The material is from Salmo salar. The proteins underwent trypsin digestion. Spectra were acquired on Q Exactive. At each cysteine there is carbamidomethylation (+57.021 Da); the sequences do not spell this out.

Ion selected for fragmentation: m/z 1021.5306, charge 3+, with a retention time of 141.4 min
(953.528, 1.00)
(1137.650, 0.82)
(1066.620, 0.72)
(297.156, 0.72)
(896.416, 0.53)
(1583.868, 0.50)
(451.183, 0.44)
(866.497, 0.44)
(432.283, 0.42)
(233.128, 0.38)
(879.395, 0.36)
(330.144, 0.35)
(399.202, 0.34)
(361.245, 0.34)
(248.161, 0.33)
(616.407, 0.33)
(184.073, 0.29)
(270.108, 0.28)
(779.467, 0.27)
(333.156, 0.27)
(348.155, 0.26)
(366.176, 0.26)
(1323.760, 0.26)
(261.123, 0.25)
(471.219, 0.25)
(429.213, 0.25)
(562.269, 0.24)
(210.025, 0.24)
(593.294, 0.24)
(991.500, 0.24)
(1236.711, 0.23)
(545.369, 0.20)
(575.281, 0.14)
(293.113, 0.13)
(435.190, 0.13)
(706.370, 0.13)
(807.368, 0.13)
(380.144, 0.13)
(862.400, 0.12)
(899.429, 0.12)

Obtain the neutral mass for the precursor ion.
Applying (m/z − 1.00728) × 3 yields 3061.570 Da.

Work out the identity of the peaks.
248.161 y2; 361.245 y3; 432.283 y4; 545.369 y5; 616.407 y6; 779.467 y7; 866.497 y8; 953.528 y9; 1066.620 y10; 1137.650 y11; 1236.711 y12; 1323.760 y13; 1583.868 y15; 451.183 b4; 896.416 b8; 270.108 b3-H2O; 807.368 b7-H2O; 879.395 b8-NH3; 991.500 b9-H2O; 233.128 PY-CO internal; 261.123 PY internal; 293.113 EY internal; 297.156 PAQ internal; 330.144 SPY-H2O internal; 333.156 FNA internal; 348.155 SPY internal; 380.144 SEY internal; 435.190 SSPY internal; 471.219 PAQSS internal

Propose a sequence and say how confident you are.
ASEYIFNALPAQSSPYSVAISSYALALTK
Confidence: firm, 99%
Also possible: none found

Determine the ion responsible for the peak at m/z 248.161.
m/z 248.161 is labelled y2, which refers to the last 2 residues (TK), charge 1+.